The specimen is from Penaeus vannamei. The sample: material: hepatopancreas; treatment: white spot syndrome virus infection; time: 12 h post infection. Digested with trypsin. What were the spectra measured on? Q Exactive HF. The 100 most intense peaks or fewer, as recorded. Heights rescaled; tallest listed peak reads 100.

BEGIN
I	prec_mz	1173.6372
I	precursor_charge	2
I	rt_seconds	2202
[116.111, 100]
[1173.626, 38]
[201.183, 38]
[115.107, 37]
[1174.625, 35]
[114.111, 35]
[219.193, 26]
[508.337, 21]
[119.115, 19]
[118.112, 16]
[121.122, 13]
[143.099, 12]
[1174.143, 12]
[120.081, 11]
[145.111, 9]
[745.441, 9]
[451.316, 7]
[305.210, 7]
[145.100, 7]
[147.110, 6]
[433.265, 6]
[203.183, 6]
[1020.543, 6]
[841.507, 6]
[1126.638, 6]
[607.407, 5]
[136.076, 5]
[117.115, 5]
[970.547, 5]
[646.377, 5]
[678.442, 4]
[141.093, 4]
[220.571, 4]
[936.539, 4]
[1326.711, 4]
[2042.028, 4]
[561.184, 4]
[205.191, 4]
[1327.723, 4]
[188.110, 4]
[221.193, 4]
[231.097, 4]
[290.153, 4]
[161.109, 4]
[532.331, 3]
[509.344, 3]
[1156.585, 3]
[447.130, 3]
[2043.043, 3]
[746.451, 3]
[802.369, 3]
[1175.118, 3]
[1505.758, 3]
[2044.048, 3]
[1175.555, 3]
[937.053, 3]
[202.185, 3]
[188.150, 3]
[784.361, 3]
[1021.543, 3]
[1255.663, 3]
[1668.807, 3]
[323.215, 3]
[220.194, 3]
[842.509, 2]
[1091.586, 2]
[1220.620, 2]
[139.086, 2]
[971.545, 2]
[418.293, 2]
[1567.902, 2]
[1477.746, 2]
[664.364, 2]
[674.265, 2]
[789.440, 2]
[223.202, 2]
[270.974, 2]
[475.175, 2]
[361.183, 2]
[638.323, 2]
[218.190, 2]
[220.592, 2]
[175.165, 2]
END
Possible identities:
  TEEDLK[iTRAQ8plex]AEGVEYAVGK[iTRAQ8plex], confident, 99%
Mods: an iTRAQ 8-plex tag on K6 and an iTRAQ 8-plex tag on K16; Theoretical neutral mass: 2345.2576 Da; Cleavages seen: 11 of 15; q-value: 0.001; From protein: Dihydrolipoyl dehydrogenase, mitochondrial (C7M84_017415, A0A423SKE5); Species: Penaeus vannamei; Precursor neutral mass: 2345.260 Da
Matched peaks: 451.32 y1, 508.34 y2, 607.41 y3, 678.44 y4, 841.51 y5, 970.55 y6, 1126.64 y8, 1255.66 y9, 1326.71 y10, 936.54 y12++, 231.10 b2, 1020.54 b6, 1091.59 b7, 1220.62 b8, 1505.76 b11, 1668.81 b12, 1173.63 parent++, 136.08 imm. Y, 305.21 cleaved tag, 114.11 tag reporter, 115.11 tag reporter, 116.11 tag reporter, 117.12 tag reporter, 118.11 tag reporter, 119.12 tag reporter, 121.12 tag reporter, 509.34 y2 iso1, 842.51 y5 iso1, 971.55 y6 iso1, 1021.54 b6 iso1, 1327.72 y10 iso1